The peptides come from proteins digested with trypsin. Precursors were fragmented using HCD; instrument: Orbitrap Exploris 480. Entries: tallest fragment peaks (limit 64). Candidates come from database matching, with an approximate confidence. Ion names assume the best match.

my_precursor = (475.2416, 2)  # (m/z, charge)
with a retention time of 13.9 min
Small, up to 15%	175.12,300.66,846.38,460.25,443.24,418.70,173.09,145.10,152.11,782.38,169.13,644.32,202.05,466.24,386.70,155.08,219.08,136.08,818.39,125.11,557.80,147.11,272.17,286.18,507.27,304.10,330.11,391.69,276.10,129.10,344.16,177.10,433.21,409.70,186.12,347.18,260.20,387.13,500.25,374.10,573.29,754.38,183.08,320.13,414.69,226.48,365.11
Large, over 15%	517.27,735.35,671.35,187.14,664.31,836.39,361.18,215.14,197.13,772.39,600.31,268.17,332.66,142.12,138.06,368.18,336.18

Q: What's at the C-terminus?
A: Arginine, written R.

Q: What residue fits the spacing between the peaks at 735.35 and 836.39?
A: The separation is 101.04, consistent with threonine (T) at residue mass 101.05.

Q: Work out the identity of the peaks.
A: 175.12 (y1); 361.18 (y3); 460.25 (y4); 517.27 (y5); 664.31 (y6); 332.66 (y6++); 735.35 (y7); 368.18 (y7++); 836.39 (y8); 418.70 (y8++); 215.14 (b2); 286.18 (b3); 433.21 (b4); 344.16 (y3-NH3); 500.25 (y5-NH3); 600.31 (y6-CH4SO); 300.66 (y6-CH4SO++); 671.35 (y7-CH4SO); 336.18 (y7-CH4SO++); 772.39 (y8-CH4SO); 818.39 (y8-H2O); 386.70 (y8-CH4SO++); 409.70 (y8-H2O++); 197.13 (b2-H2O); 268.17 (b3-H2O); 187.14 (a2); 443.24 (parent-CH4SO++); 466.24 (parent-H2O++); 145.10 (TA-CO internal); 155.08 (TA-H2O internal); 173.09 (TA internal); 219.08 (AM[+15.9949] internal); 276.10 (AM[+15.9949]G internal); 320.13 (TAM[+15.9949] internal)

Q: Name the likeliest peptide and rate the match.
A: LTAM[+15.9949]GVGER
Confidence: 0.99
Runners-up: n/a

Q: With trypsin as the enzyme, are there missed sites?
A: It has none.

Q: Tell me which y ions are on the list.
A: y1, y3, y4, y5, y6, y7 and y8.